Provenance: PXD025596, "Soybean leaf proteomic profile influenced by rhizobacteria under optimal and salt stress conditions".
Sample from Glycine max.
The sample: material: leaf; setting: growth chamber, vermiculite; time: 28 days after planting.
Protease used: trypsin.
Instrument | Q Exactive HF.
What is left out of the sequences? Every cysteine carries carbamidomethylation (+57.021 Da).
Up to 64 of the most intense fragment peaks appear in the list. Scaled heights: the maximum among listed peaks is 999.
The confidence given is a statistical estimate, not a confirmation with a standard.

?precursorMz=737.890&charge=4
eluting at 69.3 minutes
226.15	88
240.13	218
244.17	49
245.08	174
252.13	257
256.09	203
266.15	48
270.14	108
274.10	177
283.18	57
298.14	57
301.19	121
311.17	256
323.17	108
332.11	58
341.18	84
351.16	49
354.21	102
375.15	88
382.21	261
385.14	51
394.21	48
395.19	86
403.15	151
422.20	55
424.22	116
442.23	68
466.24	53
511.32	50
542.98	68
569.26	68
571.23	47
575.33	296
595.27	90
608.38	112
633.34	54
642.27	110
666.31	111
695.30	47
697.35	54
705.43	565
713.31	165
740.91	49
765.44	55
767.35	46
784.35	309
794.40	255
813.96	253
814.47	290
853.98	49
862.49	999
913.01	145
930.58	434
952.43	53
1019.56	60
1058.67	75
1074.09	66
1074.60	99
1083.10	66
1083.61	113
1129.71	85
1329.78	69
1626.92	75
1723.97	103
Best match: ASDEPAAAAPATATPPAEAEAKPKPPPIGPK
Confidence in the match: 0.99
Other possibilities: none found
Chemical formula: C131H210N34O43
Monoisotopic mass: 2947.5291 Da
Share of listed intensity explained: 86%
Precursor neutral mass: 2947.531 Da
Order taken from the database: A1-D3, P5-A6, P10-A11, T12-A13, A17-E18, A19-E20, P23-K24, P27-I28, P30-K31
Ion assignments:
| m/z | ion |
|---|---|
| 244.17 | y2 |
| 301.19 | y3 |
| 511.32 | y5 |
| 608.38 | y6 |
| 705.43 | y7 |
| 930.58 | y9 |
| 1058.67 | y10 |
| 1129.71 | y11 |
| 1329.78 | y13 |
| 765.44 | y15^2 |
| 1626.92 | y16 |
| 813.96 | y16^2 |
| 542.98 | y16^3 |
| 1723.97 | y17 |
| 862.49 | y17^2 |
| 575.33 | y17^3 |
| 913.01 | y18^2 |
| 1083.10 | y22^2 |
| 274.10 | b3 |
| 403.15 | b4 |
| 571.23 | b6 |
| 642.27 | b7 |
| 713.31 | b8 |
| 784.35 | b9 |
| 952.43 | b11 |
| 226.15 | y2-H2O |
| 283.18 | y3-H2O |
| 853.98 | y17-NH3^2 |
| 1074.09 | y22-H2O^2 |
| 1074.60 | y22-NH3^2 |
| 256.09 | b3-H2O |
| 385.14 | b4-H2O |
| 695.30 | b8-H2O |
| 375.15 | a4 |
| 240.13 | PAA internal |
| 245.08 | DE internal |
| 252.13 | PAT-H2O internal |
| 266.15 | PPA internal |
| 270.14 | PAT internal |
| 298.14 | EPA internal |
| 311.17 | PAAA internal |
| 332.11 | SDE internal |
| 341.18 | APAT internal |
| 382.21 | PAAAA internal |
| 395.19 | PPAE internal |
| 569.26 | PAEAEA internal |
| 595.27 | PPAEAE internal |
| 814.47 | y16^2 isotope |
| 1083.61 | y22^2 isotope |